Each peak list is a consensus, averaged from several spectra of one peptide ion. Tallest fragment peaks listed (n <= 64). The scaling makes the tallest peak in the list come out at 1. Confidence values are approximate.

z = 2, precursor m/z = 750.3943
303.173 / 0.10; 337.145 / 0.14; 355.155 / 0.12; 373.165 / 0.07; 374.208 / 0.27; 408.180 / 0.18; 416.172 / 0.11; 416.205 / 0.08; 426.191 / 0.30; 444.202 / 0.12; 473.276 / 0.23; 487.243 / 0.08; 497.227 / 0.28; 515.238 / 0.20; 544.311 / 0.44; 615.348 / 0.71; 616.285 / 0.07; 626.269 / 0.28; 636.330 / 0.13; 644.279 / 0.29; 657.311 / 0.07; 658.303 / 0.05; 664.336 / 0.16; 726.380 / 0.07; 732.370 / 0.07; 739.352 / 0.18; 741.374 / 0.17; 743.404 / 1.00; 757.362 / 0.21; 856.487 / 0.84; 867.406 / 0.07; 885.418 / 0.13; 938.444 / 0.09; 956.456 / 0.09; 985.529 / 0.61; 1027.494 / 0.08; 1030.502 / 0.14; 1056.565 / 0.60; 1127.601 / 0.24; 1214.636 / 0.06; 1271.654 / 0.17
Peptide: EVGSAAELQAAVAGAR (high)
Modified residues: none
Chemical formula: C62H106N20O23
Theoretical neutral mass: 1498.7740 Da
Explained intensity: 90%
Cleavages seen: 12 of 15
Fragment matches:
y3: 303.17
y4: 374.21
y5: 473.28
y6: 544.31
y7: 615.35
y8: 743.40
y9: 856.49
y10: 985.53
y11: 1056.57
y12: 1127.60
y13: 1214.64
y14: 1271.65
y14^2+: 636.33
b4: 373.17
b5: 444.20
b6: 515.24
b7: 644.28
b8: 757.36
b9: 885.42
b10: 956.46
b11: 1027.49
y8-NH3: 726.38
b4-H2O: 355.16
b5-H2O: 426.19
b6-H2O: 497.23
b7-H2O: 626.27
b8-H2O: 739.35
b9-H2O: 867.41
b10-H2O: 938.44
a5: 416.21
a6: 487.24
a7: 616.29
prec-H2O^2+: 741.37

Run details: The sample comes from Zea mays. Fragmented by CID.